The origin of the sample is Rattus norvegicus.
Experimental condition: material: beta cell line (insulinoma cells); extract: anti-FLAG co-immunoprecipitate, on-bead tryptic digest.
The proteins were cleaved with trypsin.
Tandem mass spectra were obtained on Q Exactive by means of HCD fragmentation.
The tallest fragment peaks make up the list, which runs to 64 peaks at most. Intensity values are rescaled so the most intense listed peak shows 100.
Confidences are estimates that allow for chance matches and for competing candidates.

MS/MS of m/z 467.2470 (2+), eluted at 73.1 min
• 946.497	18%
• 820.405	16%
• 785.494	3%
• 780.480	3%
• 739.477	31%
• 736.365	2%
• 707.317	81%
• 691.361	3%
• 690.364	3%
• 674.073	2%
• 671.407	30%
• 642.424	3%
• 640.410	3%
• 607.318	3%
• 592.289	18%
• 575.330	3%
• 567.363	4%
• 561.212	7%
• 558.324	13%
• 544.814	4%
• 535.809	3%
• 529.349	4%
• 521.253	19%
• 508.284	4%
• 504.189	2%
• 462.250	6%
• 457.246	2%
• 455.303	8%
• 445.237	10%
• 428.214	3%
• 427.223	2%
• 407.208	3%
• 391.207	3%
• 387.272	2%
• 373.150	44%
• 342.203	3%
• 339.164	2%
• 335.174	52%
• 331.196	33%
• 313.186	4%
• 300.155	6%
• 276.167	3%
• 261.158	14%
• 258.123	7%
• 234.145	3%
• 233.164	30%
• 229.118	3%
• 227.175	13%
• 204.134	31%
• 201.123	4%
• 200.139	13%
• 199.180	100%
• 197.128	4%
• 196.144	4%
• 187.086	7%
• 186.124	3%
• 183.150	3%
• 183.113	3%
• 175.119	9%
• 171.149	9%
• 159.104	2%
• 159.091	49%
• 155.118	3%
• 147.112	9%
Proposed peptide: LIDAWMGK (prob. 0.99)
Elemental formula: C43H68N10O11S; Error: +0.5 ppm; Share of listed intensity explained: 58%; Bonds covered: 7 of 7; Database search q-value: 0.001; Order not shown by the fragments: none
Ion assignments: 199.180 is a2 | 707.317 is y6 | 335.174 is y3 | 159.091 is imm(W) | 373.150 is int. DAW | 204.134 is y2 | 521.253 is y4 | 592.289 is y5 | 820.405 is y7 | 227.175 is b2 | 147.112 is y1 | 258.123 is int. AW | 300.155 is int. IDA | 201.123 is int. ID-CO | 229.118 is int. ID | 342.203 is b3 | 186.124 is y2-H2O | 504.189 is int. DAWM